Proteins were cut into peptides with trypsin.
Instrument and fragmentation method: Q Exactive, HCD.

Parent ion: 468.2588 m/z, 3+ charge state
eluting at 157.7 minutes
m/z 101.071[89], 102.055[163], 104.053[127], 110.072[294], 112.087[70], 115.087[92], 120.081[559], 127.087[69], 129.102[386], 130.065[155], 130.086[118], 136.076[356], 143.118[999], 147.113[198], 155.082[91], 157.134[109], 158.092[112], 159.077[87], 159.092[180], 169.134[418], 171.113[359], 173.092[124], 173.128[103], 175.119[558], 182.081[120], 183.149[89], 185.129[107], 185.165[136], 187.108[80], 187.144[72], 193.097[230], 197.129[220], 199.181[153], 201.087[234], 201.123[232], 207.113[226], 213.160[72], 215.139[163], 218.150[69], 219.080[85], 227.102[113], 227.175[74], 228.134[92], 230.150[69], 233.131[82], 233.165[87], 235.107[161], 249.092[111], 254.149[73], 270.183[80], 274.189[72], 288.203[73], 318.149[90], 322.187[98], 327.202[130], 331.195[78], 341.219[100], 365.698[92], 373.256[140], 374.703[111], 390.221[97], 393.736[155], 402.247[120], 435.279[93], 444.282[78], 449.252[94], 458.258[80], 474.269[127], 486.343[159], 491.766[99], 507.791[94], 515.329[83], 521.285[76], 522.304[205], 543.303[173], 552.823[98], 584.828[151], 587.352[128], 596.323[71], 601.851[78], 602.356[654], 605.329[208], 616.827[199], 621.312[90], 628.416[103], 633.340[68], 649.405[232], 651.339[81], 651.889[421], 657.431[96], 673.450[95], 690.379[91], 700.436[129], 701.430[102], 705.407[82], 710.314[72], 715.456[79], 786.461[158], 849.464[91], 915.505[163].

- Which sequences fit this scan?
  GLM[+15.9949]AVEHYLVVR (probable, 90%)

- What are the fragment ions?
  102.055 = imm E, 104.053 = imm M, 110.072 = imm H, 112.087 = imm R-NH3, 136.076 = imm Y, 143.118 = a2, 158.092 = y1-NH3, 171.113 = b2, 175.119 = y1, 254.149 = b3-CH4SO, 274.189 = y2, 318.149 = b3, 373.256 = y3, 393.736 = y6^2, 449.252 = y7-H2O^2, 458.258 = y7^2, 486.343 = y4, 507.791 = y8^2, 584.828 = y10-CH4SO^2, 616.827 = y10^2, 649.405 = y5, 786.461 = y6, 915.505 = y7

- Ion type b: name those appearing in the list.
  b2 and b3.